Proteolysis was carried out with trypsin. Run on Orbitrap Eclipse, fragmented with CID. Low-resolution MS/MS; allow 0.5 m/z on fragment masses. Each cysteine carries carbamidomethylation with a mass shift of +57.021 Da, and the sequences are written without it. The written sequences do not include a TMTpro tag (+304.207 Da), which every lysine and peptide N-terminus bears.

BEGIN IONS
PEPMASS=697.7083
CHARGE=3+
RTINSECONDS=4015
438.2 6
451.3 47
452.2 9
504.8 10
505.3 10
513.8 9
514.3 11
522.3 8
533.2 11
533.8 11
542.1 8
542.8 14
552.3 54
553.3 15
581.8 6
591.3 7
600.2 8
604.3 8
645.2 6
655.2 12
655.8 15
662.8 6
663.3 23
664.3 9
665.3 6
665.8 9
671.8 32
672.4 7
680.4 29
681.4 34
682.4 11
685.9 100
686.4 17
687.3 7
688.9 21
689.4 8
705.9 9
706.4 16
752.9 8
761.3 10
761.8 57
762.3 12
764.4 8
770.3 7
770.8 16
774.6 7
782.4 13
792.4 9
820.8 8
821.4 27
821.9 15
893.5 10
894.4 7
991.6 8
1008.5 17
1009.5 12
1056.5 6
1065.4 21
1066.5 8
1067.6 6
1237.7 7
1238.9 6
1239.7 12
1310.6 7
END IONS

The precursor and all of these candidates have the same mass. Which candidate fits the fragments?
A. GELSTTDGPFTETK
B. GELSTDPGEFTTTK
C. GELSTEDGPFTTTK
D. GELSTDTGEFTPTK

Answer: A
The matched b and y ions number 12 for A, 4 for B, 4 for C and 8 for D.

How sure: firm, 99%
Peaks accounted for:
* 761.8 = b12-H2O²⁺
* 552.3 = y2
* 451.3 = y1
* 681.4 = y3
* 821.4 = b13²⁺
* 663.3 = y3-H2O or a4
* 1065.4 = b8
* 1008.5 = b7
* 770.8 = b12²⁺
* 553.3 = y2 M+1
* 655.8 = b10²⁺
* 782.4 = y4
* 682.4 = y3 M+1
* 533.2 = b8²⁺
* 504.8 = b7²⁺
* 893.5 = b6
* 513.8 = y6²⁺
* 792.4 = b5
* 452.2 = y1 M+1
* 705.9 = b11²⁺
* 1066.5 = b8 M+1
* 600.2 = y8²⁺
* 542.1 = y7²⁺
* 604.3 = b3
* 894.4 = b6 M+1
* 581.8 = b9²⁺